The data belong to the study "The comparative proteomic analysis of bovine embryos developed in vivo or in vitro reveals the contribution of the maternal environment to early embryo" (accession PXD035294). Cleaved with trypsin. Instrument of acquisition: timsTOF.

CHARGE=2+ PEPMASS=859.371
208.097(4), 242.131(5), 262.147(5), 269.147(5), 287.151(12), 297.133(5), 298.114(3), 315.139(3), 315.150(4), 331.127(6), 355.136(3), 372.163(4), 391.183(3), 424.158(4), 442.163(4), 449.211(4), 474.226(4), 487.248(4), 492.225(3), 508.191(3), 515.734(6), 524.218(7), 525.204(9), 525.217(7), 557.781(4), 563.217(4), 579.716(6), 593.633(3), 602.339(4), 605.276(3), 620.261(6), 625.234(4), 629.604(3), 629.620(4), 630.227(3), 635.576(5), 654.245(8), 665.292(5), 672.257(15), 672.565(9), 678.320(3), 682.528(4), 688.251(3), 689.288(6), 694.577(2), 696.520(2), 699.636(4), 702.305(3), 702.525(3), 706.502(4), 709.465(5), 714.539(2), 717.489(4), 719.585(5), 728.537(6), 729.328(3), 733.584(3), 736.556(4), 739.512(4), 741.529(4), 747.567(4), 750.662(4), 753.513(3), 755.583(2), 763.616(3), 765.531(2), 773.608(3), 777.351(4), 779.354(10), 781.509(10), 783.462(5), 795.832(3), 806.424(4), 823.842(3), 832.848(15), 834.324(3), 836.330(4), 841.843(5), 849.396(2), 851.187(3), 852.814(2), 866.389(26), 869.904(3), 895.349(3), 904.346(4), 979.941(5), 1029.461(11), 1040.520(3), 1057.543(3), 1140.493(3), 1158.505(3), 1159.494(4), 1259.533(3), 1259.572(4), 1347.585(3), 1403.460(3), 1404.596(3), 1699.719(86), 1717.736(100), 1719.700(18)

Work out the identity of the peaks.
262.147 -> y2 +SR | 678.320 -> y5 +WTE | 779.354 -> y6 +T | 866.389 -> y7 +S | 1029.461 -> y8 +Y | 1158.505 -> y9 +E | 1259.572 -> y10 +T | 702.305 -> y12(2+) +GS | 315.150 -> b2 +QW | 372.163 -> b3 +G | 689.288 -> b6 +STE | 474.226 -> y4-18 | 1140.493 -> y9-18 | 665.292 -> y11-17(2+) | 297.133 -> b2-18 | 298.114 -> b2-17 | 355.136 -> b3-17 | 672.257 -> b6-17 | 287.151 -> a2 | 1717.736 -> p

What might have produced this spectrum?
1) QWGSTEYSTWTESR, near certain